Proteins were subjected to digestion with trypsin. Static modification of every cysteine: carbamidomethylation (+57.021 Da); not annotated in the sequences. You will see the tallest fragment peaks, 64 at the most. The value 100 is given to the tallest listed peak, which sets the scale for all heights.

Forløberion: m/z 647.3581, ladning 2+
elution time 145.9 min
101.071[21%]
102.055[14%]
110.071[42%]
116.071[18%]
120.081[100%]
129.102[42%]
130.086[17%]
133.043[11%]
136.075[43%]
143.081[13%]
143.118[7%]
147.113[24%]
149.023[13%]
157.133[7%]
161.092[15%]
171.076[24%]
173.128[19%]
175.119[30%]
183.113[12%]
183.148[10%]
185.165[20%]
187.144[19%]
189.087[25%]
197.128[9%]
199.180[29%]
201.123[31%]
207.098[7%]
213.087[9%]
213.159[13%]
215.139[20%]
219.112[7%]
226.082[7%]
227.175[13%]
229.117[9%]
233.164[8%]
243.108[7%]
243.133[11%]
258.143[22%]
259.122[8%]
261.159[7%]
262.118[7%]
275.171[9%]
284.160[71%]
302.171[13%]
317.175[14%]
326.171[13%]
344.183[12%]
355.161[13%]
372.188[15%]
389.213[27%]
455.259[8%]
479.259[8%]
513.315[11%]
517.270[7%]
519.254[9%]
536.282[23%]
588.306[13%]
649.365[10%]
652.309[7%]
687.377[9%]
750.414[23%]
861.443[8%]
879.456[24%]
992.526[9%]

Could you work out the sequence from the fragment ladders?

The precursor appears at m/z 647.3581 with charge 2+; its neutral mass is 1292.702 Da.

Beginning at water plus a proton (19.018), read the y ions from the C-terminus:
y1 147.113: +128.095 = K
y2 275.171: +128.058 = Q
y3 389.213: +114.042 = N
y4 536.282: +147.069 = F
y5 649.365: +113.083 = L/I
y6 750.414: +101.049 = T
y7 879.456: +129.042 = E
Taking the last y ion from MH+ leaves 414.25 = a stretch that the mass alone does not identify

Stepping through the b ions from the N-terminus, beginning from a proton (1.007):
b2 189.087: +188.080 = a gap consistent with G + M, or S + T
b3 302.171: +113.084 = L/I

Given the precursor mass, the b ion at 302.171 and the y ion at 879.456 break bonds that are 113.09 apart: L/I

Putting the steps together: [188.080 Da]LLETLFNQK. This is not a full sequence. Each L may be isoleucine.

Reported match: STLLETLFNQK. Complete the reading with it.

188.080 Da is ST, whose residues add up to 188.080.
Whole peptide: calculated 1292.698 Da, measured 1292.702.

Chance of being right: 99%
Peak labels:
F immonium	120.081
b3-H2O	284.160
y1-H2O	129.102
LL-CO internal	199.180
y3	389.213
b2	189.087
y1	147.113
y7	879.456
b2-H2O	171.076
y4	536.282
y6	750.414
y2-NH3	258.143
Q immonium	101.071
TL internal	215.139
TL-CO internal	187.144
y1-NH3	130.086
a2	161.092
y3-NH3	372.188
E immonium	102.055
b3	302.171
LET-H2O internal	326.171
LL internal	227.175
LET internal	344.183
LE internal	243.133
y5	649.365
y4-NH3	519.254
y2	275.171
TL-H2O internal	197.128
y7-H2O	861.443
LF-CO internal	233.164
FN internal	262.118
LF internal	261.159
NQ internal	243.108